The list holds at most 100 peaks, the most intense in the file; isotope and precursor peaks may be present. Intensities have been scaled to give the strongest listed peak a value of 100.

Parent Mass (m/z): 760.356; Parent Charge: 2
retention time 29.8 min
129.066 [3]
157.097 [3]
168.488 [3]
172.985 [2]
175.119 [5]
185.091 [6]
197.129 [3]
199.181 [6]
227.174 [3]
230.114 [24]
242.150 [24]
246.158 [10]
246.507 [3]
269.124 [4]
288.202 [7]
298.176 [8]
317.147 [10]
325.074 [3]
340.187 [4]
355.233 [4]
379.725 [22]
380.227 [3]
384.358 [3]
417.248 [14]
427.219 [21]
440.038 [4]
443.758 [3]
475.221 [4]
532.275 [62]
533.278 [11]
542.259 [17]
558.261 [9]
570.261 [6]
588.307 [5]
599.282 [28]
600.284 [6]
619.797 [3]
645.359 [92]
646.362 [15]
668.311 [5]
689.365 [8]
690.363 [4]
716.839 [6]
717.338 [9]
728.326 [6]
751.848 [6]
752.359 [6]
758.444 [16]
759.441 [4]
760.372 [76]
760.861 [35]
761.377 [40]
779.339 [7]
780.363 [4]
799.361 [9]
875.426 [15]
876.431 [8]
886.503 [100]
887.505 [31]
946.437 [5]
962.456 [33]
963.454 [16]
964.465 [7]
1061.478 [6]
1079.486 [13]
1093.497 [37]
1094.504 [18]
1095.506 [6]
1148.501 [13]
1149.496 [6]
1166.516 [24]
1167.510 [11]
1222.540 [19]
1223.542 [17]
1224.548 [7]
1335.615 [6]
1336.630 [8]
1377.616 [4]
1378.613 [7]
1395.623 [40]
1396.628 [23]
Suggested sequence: SPLEMSDATLNDAR - near certain, 99%
Modifications: none
Calculated mass: 1518.6984 Da
Intensity explained: 25%
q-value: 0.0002
Measured neutral mass: 1518.697 Da
Order not fixed by the main ion series: D7-A8, N11-D12
Marked peaks:
1093.50 y10
962.46 y9
427.22 b4
1222.54 y11
1094.50 y10 13C
1223.54 y11 13C
963.45 y9 13C
875.43 y8
246.16 y2
717.34 y13²⁺ 13C
558.26 b5
689.37 y6
298.18 b3
876.43 y8 13C
1224.55 y11 13C2
964.47 y9 13C2
185.09 b2
751.85 precursor-NH3²⁺
716.84 y13²⁺
1335.62 y12
1095.51 y10 13C2
588.31 y5
668.31 y12²⁺
175.12 y1
340.19 int(PLE)
475.22 y4
690.36 y6 13C
157.10 a2

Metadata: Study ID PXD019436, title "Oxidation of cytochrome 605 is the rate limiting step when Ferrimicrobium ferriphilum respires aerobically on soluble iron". The specimen is from Ferrimicrobium acidiphilum DSM 19497. Recorded for this sample: strain: DSM 19497; material: cells. The protease here was trypsin. The instrument in this experiment was Orbitrap Fusion; ions were fragmented by HCD.